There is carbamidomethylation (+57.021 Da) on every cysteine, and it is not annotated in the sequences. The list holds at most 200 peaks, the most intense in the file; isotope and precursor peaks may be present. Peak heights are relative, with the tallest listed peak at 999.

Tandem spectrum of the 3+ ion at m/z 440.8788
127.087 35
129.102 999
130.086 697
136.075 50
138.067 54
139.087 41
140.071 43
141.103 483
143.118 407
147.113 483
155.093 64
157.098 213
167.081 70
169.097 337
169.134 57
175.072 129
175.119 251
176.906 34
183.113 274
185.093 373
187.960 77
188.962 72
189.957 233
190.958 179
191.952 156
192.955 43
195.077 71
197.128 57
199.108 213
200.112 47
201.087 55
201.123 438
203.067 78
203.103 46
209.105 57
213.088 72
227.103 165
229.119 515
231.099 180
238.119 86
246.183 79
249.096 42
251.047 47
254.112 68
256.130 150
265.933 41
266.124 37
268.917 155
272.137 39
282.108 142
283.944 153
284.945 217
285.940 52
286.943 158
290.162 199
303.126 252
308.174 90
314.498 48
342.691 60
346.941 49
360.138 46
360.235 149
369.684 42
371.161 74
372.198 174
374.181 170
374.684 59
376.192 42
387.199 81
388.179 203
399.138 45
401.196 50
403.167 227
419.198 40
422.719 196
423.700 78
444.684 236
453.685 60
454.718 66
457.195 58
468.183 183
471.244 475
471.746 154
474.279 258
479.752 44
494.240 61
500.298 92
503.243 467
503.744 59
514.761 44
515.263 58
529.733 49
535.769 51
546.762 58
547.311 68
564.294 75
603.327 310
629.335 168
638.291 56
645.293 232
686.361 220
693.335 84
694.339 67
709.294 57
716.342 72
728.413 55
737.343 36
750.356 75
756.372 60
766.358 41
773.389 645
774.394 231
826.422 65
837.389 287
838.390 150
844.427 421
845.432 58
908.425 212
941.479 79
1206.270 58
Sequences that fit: {"IDSPASM(+15.99)ENGRK": 0.99}
Cleavages seen: 9 of 11
Protein's organism: Treponema denticola
Measured neutral mass: 1319.615 Da
Residues whose order the peaks leave open: I1-D2, G10-R11
Ion assignments: 147.113 y1+; 360.235 y3+; 474.279 y4+; 603.327 y5+; 750.356 y6+; 837.389 y7+; 419.198 y7++; 908.425 y8+; 454.718 y8++; 503.243 y9++; 546.762 y10++; 229.119 b2+; 129.102 y1-H2O+; 130.086 y1-NH3+; 686.361 y6-CH4SO+; 773.389 y7-CH4SO+; 387.199 y7-CH4SO++; 844.427 y8-CH4SO+; 422.719 y8-CH4SO++; 941.479 y9-CH4SO+; 471.244 y9-CH4SO++; 494.240 y9-H2O++; 514.761 y10-CH4SO++; 201.123 a2+; 238.119 internal SPA-H2O; 256.130 internal SPA; 403.167 internal PASM(+15.99); 471.746 y9-CH4SO++ 13C; 503.744 y9++ 13C; 774.394 y7-CH4SO+ 13C; 838.390 y7+ 13C; 845.432 y8-CH4SO+ 13C

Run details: Taxon: Treponema denticola ATCC 35405. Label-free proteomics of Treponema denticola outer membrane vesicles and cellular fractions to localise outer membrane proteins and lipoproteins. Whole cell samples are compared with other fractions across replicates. Conditions of this sample: strain: ATCC 35405. Enzyme: trypsin. Measured on Q Exactive.